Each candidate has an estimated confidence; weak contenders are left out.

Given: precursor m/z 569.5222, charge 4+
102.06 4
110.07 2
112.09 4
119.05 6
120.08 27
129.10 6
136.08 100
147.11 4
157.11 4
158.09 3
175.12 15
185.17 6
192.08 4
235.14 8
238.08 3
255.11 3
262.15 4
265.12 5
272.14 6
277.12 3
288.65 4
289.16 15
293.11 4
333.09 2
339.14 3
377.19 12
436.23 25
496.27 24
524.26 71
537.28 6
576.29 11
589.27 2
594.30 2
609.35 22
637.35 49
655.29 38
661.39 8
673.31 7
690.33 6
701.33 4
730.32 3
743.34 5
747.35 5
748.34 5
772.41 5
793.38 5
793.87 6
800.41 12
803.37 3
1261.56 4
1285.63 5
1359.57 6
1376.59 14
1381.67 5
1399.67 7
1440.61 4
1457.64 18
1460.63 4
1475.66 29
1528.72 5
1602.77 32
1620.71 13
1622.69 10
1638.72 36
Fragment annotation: none made
Best candidate: no confident match
Neutral mass: 2274.060 Da

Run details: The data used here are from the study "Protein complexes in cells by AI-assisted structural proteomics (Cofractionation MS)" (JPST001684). In terms of species, the sample is from Bacillus subtilis subsp. subtilis str. 168. Experimental condition: strain: 168. The proteins were cleaved with trypsin. Acquired on Q Exactive.